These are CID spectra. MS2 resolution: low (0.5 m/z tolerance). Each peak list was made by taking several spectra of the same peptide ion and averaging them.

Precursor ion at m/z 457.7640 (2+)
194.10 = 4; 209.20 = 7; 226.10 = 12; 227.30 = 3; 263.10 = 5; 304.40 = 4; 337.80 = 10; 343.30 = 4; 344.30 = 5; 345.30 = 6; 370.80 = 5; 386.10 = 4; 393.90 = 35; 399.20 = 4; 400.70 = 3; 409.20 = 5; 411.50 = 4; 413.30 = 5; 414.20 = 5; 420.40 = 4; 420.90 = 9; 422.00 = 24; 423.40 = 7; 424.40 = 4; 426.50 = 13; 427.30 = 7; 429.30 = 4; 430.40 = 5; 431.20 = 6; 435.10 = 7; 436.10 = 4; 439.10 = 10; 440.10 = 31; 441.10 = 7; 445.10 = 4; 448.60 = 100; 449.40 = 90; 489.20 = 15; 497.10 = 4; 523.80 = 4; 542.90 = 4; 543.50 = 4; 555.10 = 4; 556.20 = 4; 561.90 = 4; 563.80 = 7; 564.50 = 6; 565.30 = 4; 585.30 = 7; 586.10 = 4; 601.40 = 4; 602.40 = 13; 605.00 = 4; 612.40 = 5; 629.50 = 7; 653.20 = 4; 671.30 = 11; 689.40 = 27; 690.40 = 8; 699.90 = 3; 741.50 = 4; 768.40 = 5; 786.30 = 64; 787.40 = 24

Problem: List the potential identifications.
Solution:
#1 KPSIWQR (prob. 99%)

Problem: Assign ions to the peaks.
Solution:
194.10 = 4 none; 209.20 = 7 b2-NH3; 226.10 = 12 b2; 227.30 = 3 none; 263.10 = 5 none; 304.40 = 4 none; 337.80 = 10 none; 343.30 = 4 none; 344.30 = 5 none; 345.30 = 6 none; 370.80 = 5 none; 386.10 = 4 none; 393.90 = 35 y6++; 399.20 = 4 none; 400.70 = 3 none; 409.20 = 5 b4-NH3; 411.50 = 4 none; 413.30 = 5 none; 414.20 = 5 none; 420.40 = 4 none; 420.90 = 9 none; 422.00 = 24 none; 423.40 = 7 none; 424.40 = 4 none; 426.50 = 13 b4; 427.30 = 7 none; 429.30 = 4 none; 430.40 = 5 none; 431.20 = 6 none; 435.10 = 7 none; 436.10 = 4 none; 439.10 = 10 none; 440.10 = 31 none; 441.10 = 7 none; 445.10 = 4 none; 448.60 = 100 precursor-H2O++; 449.40 = 90 none; 489.20 = 15 y3; 497.10 = 4 none; 523.80 = 4 none; 542.90 = 4 none; 543.50 = 4 none; 555.10 = 4 none; 556.20 = 4 none; 561.90 = 4 none; 563.80 = 7 none; 564.50 = 6 none; 565.30 = 4 none; 585.30 = 7 y4-NH3; 586.10 = 4 none; 601.40 = 4 none; 602.40 = 13 y4; 605.00 = 4 none; 612.40 = 5 b5; 629.50 = 7 none; 653.20 = 4 none; 671.30 = 11 y5-H2O; 689.40 = 27 y5; 690.40 = 8 y5 isotope; 699.90 = 3 none; 741.50 = 4 none; 768.40 = 5 y6-H2O; 786.30 = 64 y6; 787.40 = 24 y6 isotope

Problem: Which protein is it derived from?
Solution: LETM1 domain-containing protein mdm28, mitochondrial (mdm28, O13920), residues 103 to 109.

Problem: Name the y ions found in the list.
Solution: y3, y4, y5 and y6.